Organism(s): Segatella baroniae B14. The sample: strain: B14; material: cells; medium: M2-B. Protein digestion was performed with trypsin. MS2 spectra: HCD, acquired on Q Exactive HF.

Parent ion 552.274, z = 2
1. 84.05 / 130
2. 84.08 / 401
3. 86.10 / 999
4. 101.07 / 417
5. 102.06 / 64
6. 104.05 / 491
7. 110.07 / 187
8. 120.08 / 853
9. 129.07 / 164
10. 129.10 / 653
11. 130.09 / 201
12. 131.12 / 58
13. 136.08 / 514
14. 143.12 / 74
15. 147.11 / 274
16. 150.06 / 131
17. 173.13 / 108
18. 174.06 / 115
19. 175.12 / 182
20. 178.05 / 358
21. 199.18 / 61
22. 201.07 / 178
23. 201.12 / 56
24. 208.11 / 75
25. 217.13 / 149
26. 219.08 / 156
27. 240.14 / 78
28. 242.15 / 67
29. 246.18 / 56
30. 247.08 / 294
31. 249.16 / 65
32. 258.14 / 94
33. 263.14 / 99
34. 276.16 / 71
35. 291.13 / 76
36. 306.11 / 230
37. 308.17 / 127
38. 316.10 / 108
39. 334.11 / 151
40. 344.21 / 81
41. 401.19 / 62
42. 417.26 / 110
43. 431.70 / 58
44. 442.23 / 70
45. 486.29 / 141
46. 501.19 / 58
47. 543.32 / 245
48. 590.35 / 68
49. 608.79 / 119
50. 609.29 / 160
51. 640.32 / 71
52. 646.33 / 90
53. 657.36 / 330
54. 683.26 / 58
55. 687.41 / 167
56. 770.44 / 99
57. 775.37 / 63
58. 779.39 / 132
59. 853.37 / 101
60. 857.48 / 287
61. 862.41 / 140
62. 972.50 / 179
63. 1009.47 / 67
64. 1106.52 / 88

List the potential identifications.
MDSLNGPLEK (99%)

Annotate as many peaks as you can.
[(86.10, "L/I immonium"), (129.10, "y1-H2O"), (104.05, "M immonium"), (84.08, "K-NH3 immonium"), (657.36, "y6"), (247.08, "b2"), (857.48, "y8"), (147.11, "y1"), (543.32, "y5"), (306.11, "a3"), (130.09, "y1-NH3"), (972.50, "y9"), (219.08, "a2"), (334.11, "b3"), (486.29, "y4"), (84.05, "E-H2O immonium"), (316.10, "b3-H2O"), (770.44, "y7"), (258.14, "y2-H2O"), (276.16, "y2"), (102.06, "E immonium")]

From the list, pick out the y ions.
y1, y2, y4, y5, y6, y7, y8 and y9.